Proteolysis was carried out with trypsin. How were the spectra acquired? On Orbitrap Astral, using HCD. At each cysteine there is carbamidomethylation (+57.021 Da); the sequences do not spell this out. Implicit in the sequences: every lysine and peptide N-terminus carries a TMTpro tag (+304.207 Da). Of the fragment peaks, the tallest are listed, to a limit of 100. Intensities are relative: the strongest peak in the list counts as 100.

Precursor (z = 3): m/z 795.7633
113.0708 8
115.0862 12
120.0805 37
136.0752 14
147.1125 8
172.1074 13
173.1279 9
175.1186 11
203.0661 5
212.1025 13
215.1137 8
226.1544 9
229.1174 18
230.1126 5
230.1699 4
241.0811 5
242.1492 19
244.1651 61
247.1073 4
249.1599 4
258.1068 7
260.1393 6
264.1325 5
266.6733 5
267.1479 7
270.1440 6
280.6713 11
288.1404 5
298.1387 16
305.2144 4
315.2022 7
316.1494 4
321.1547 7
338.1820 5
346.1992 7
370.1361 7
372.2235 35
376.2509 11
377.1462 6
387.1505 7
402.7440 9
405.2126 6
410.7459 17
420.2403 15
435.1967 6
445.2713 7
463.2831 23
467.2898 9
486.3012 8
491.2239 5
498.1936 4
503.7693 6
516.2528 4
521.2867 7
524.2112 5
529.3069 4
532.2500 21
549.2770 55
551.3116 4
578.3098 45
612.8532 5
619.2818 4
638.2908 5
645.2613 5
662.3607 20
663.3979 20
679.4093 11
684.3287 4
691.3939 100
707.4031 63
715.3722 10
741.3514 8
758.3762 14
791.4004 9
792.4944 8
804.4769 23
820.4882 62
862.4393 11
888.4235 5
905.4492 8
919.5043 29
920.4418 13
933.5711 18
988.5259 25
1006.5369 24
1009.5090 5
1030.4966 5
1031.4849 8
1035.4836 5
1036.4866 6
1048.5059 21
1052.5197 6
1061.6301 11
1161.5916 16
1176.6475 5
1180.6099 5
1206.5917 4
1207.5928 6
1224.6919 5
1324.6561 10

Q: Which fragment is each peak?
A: y1 = 175.1186; y2 = 338.1820; y4 = 549.2770; y5 = 662.3607; y6 = 791.4004; y7 = 920.4418; y8 = 1048.5059; y9 = 1161.5916; y10 = 1324.6561; b1 = 376.2509; b2 = 463.2831; b4 = 707.4031; b5 = 820.4882; b6 = 933.5711; b7 = 1061.6301; b8 = 1224.6919; y2-NH3 = 321.1547; y3-NH3 = 435.1967; y4-NH3 = 532.2500; y8-H2O = 1030.4966; y8-NH3 = 1031.4849; b2-H2O = 445.2713; a4 = 679.4093; a5 = 792.4944; internal QEE = 387.1505; internal LQY = 405.2126; imm(F) = 120.0805; imm(Y) = 136.0752; whole tag = 305.2144

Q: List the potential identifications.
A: ASPFLLQYIQEEIPNYR
Match probability: 0.99

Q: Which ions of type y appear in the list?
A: y1, y2, y4, y5, y6, y7, y8, y9 and y10.

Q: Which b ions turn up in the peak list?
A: b1, b2, b4, b5, b6, b7 and b8.

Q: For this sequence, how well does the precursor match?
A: theoretical_mz=795.7640; error=-0.8 ppm.